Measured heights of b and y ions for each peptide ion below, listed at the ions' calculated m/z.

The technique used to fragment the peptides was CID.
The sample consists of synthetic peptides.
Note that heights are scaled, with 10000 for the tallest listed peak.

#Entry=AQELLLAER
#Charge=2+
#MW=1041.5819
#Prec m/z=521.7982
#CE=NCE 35
mz,Int.,Annotation
175.119,450,y1
200.103,3259,b2
301.187,47,y5++
304.162,2200,y2
329.146,2021,b3
375.199,5107,y3
422.250,94,y7++
442.230,2314,b4
486.280,534,y8++
488.283,5732,y4
555.314,3474,b5
601.367,4436,y5
668.398,3462,b6
714.451,3701,y6
739.435,1488,b7
843.493,10000,y7
868.477,689,b8

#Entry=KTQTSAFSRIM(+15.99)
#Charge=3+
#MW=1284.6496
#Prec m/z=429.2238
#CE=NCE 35
mz,Int.,Annotation
166.053,2131,y1
218.123,27,y3++
230.132,320,b4++
230.150,320,b2
261.639,1099,y4++
273.648,1250,b5++
279.137,3418,y2
309.166,2622,b6++
335.173,9380,y5++
358.208,540,b3
370.692,2068,y6++
382.701,2534,b7++
414.208,2174,y7++
426.217,5,b8++
435.238,1307,y3
459.256,631,b4
504.267,10000,b9++
522.270,9868,y4
528.761,4434,y9++
546.288,2178,b5
560.809,9854,b10++
579.285,1165,y10++
617.325,8169,b6
669.339,5479,y5
740.376,1057,y6
764.394,466,b7
827.408,31,y7
851.426,26,b8
1007.527,12,b9

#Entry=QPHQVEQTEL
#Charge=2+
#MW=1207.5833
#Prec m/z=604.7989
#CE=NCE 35
mz,Int.,Annotation
226.119,51,b2
261.145,460,y2
360.177,72,b6++
362.192,1016,y3
363.178,287,b3
424.206,222,b7++
474.730,902,b8++
490.251,963,y4
491.236,444,b4
492.243,215,y8++
539.252,10000,b9++
590.305,695,b5
619.293,380,y5
718.362,77,y6
719.347,942,b6
846.420,110,y7
847.406,1714,b7
948.453,1582,b8
983.479,105,y8
1077.496,291,b9
1080.532,5,y9

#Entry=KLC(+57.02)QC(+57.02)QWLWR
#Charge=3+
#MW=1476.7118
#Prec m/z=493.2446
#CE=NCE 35
mz,Int.,Annotation
175.119,1421,y1
181.103,86,y2++
237.645,482,y3++
242.186,730,b2
265.641,229,b4++
330.684,1183,y4++
345.657,950,b5++
361.198,5938,y2
394.714,557,y5++
402.217,2258,b3
409.686,2827,b6++
474.282,10000,y3
502.726,4167,b7++
530.276,3110,b4
538.758,843,y7++
559.268,3611,b8++
618.774,1516,y8++
660.362,5459,y4
675.316,1231,y9++
690.306,1177,b5
788.420,406,y5
818.365,1919,b6
948.451,124,y6
1004.444,254,b7

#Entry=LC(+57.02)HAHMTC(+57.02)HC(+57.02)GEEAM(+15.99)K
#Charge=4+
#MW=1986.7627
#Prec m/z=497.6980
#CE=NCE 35
mz,Int.,Annotation
147.113,71,y1
183.096,50,y3++
206.094,53,b3++
207.097,19,b5+++
247.618,54,y4++
250.777,246,b6+++
274.122,655,b2
284.460,60,b7+++
294.148,85,y2
310.142,1222,b5++
312.139,88,y5++
337.803,287,b8+++
365.185,704,y3
375.662,398,b6++
383.490,604,b9+++
413.491,426,y10+++
420.665,2408,y7++
426.186,496,b7++
436.833,1692,b10+++
457.172,753,y11+++
489.194,7119,y8++
506.202,601,b8++
526.537,1226,y13+++
541.869,1225,b13+++
569.210,373,y9++
572.223,10000,y14+++
574.731,1329,b9++
614.560,555,b15+++
619.734,2141,y10++
623.271,667,y5
625.567,6040,y15+++
654.746,123,b10++
680.292,1252,y6
685.254,1577,y11++
747.778,224,b12++
750.317,71,b6
753.783,475,y12++
789.302,337,y13++
812.300,124,b13++
840.323,294,y7
847.818,622,b14++
851.365,40,b7
977.382,23,y8
1011.396,103,b8
1137.412,34,y9

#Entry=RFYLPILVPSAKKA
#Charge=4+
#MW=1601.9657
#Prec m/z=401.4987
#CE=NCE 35
mz,Int.,Annotation
168.776,13,y5+++
201.127,48,y6+++
209.145,20,y4++
218.150,44,y2
234.124,36,b3++
234.150,36,y7+++
271.845,98,y8+++
290.666,529,b4++
301.187,804,y6++
304.177,60,b2
309.539,44,y9+++
339.192,1520,b5++
341.890,10000,y10+++
346.245,34,y3
350.721,396,y7++
379.585,431,y11+++
407.263,352,y8++
417.282,26,y4
433.939,9,y12+++
452.276,198,b7++
462.615,24,b12+++
463.805,1467,y9++
467.240,2600,b3
482.962,40,y13+++
501.810,66,b8++
504.314,53,y5
505.313,43,b13+++
512.332,5278,y10++
568.874,15,y11++
580.324,3291,b4
601.367,605,y6
629.371,12,b11++
650.405,5,y12++
677.377,22,b5
700.435,30,y7
723.940,17,y13++
757.466,14,b13++
790.461,43,b6
813.519,37,y8
903.545,7,b7

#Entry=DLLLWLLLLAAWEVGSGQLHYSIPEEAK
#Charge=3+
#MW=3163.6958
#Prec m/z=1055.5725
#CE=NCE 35
mz,Int.,Annotation
342.202,154,b3
347.193,43,y3
387.206,39,y7++
455.286,215,b4
476.235,58,y4
537.267,247,y9++
573.288,1361,y5
593.809,215,y10++
641.366,424,b5
657.838,119,y11++
686.349,1082,y12++
686.372,1082,y6
729.865,2076,y13++
754.450,704,b6
758.376,1677,y14++
773.404,254,y7
807.910,1495,y15++
867.534,1222,b7
872.431,1260,y16++
936.467,474,y8
965.471,5034,y17++
980.618,2546,b8
1000.989,7271,y18++
1036.508,10000,y19++
1073.526,97,y9
1093.050,2494,y20++
1093.702,5996,b9
1149.592,2549,y21++
1164.739,2205,b10
1186.610,65,y10
1196.657,406,b21++
1206.134,1932,y22++
1235.776,1237,b11
1240.173,170,b22++
1262.676,1860,y23++
1296.715,922,b23++
1314.669,88,y11
1355.716,2295,y24++
1371.690,88,y12
1409.763,31,b25++
1412.258,311,y25++
1421.855,537,b12
1458.722,12,y13
1468.800,146,y26++
1474.284,42,b26++
1509.802,64,b27++
1515.744,91,y14
1550.898,260,b13
1614.812,43,y15
1649.967,347,b14
1706.988,441,b15
1794.020,205,b16
1851.042,47,b17
1979.100,21,b18

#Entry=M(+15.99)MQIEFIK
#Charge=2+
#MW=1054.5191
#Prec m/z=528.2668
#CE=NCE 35
mz,Int.,Annotation
260.197,887,y2
279.083,2173,b2
325.200,154,y5++
389.229,695,y6++
407.142,8267,b3
407.265,8267,y3
520.226,2622,b4
536.308,3491,y4
649.268,9224,b5
649.392,9224,y5
777.451,10000,y6
796.337,1133,b6
908.491,1183,y7
909.421,2935,b7

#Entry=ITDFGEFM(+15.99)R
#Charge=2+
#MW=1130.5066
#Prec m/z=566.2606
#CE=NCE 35
mz,Int.,Annotation
175.119,260,y1
215.139,2009,b2
299.636,181,y4++
322.154,293,y2
328.147,136,y5++
330.166,670,b3
459.195,3545,y7++
469.223,1503,y3
477.234,1328,b4
509.719,9072,y8++
534.256,2203,b5
598.265,591,y4
655.287,5981,y5
663.298,575,b6
802.355,1790,y6
810.367,206,b7
917.382,10000,y7
957.402,396,b8
1018.430,886,y8

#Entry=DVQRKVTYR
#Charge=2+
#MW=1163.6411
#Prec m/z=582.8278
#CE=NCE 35
mz,Int.,Annotation
175.119,590,y1
215.103,115,b2
250.135,63,b4++
333.700,148,y5++
338.182,373,y2
343.161,124,b3
363.716,45,b6++
411.751,117,y6++
414.240,12,b7++
439.230,609,y3
475.780,682,y7++
495.772,487,b8++
499.262,518,b4
525.314,10000,y8++
538.298,781,y4
627.357,215,b5
666.393,1080,y5
726.426,175,b6
827.473,166,b7
950.553,29,y7
990.537,828,b8

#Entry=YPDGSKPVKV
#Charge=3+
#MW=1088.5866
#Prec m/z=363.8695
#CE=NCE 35
mz,Int.,Annotation
118.086,124,y1
173.128,17,y3++
221.655,610,y4++
246.181,128,y2
261.123,226,b2
285.702,177,y5++
324.653,375,b6++
329.218,68,y6++
345.250,67,y3
357.729,1004,y7++
373.179,36,b7++
376.150,154,b3
415.243,1530,y8++
422.714,108,b8++
433.172,135,b4
442.302,842,y4
463.769,10000,y9++
486.761,606,b9++
520.204,175,b5
570.397,19,y5
648.299,125,b6
657.429,7,y6
714.451,86,y7
745.352,3,b7
829.478,27,y8
844.420,27,b8